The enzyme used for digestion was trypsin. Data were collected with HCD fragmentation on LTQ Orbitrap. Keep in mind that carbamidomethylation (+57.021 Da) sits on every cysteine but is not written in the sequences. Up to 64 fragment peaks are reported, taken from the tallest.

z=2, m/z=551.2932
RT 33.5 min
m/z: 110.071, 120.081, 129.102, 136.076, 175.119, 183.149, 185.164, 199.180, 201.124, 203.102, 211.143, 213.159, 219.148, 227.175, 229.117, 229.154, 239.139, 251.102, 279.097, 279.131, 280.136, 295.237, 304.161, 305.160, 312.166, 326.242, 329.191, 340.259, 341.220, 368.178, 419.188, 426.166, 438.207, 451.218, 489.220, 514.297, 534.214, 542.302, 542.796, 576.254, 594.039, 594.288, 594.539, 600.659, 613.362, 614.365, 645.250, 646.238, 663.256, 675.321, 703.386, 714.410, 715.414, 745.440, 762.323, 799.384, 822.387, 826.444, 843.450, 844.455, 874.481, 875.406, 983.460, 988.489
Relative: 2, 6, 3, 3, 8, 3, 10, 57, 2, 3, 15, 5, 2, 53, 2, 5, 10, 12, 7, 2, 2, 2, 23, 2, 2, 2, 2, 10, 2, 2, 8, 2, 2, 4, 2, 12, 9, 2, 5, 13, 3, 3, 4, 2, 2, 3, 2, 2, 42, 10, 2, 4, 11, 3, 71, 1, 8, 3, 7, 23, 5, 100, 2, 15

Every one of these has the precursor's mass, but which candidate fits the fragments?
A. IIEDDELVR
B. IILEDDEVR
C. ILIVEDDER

Chosen: C (ILIVEDDER).

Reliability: confident, 99%
Fragment matches: y1 175.119; y2 304.161; y3 419.188; y4 534.214; y5 663.256; y6 762.323; y7 875.406; y7(2+) 438.207; y8 988.489; b2 227.175; b3 340.259; y5-H2O 645.250; a2 199.180; int IV-CO 185.164; int VE-CO 201.124; int IV 213.159; int VE 229.117; int LIV 326.242